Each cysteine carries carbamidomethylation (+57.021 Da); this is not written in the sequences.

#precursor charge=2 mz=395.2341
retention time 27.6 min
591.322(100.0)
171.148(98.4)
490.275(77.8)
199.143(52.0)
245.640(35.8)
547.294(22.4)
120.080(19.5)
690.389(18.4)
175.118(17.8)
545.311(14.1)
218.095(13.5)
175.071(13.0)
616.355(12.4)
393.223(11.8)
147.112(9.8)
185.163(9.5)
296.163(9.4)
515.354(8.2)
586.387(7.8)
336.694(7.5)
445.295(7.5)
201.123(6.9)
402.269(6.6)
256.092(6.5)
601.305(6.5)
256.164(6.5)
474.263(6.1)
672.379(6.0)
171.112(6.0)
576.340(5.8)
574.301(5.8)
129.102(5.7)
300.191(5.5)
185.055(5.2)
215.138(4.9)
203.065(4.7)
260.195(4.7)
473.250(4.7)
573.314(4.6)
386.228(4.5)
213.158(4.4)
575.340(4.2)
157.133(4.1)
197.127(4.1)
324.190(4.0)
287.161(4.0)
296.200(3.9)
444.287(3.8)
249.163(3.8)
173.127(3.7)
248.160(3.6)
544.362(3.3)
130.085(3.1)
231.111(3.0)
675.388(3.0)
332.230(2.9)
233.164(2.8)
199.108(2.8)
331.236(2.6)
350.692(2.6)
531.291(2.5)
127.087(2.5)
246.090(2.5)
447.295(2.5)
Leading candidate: VVTPFAR (98%)
Chemical formula: C37H60N10O9; Matched intensity: 67%; Source protein: Small ribosomal subunit protein mS25 (mrps-25, Q9N361); Protein's organism: Caenorhabditis elegans; Neutral mass: 788.454 Da; Order not fixed by the main ion series: F5-A6
Marked peaks: 175.118 is y1, 393.223 is y3, 490.275 is y4, 245.640 is y4 2+, 591.322 is y5, 296.163 is y5 2+, 690.389 is y6, 199.143 is b2, 300.191 is b3, 473.250 is y4-NH3, 573.314 is y5-H2O, 574.301 is y5-NH3, 287.161 is y5-H2O 2+, 672.379 is y6-H2O, 336.694 is y6-H2O 2+, 171.148 is a2, 386.228 is prec-H2O 2+, 171.112 is int TP-CO, 173.127 is int VT-CO, 199.108 is int TP, 201.123 is int VT, 120.080 is immonium F

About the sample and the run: The specimen is from Caenorhabditis elegans. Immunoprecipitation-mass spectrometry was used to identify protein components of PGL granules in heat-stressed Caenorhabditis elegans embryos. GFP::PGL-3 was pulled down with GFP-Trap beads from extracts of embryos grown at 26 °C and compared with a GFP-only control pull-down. Conditions of this sample: material: embryos; treatment: heat stress (26 °C); extract: GFP-Trap immunoprecipitation. Digestion of the proteins employed trypsin. Which instrument and fragmentation? Orbitrap Exploris 480 and HCD.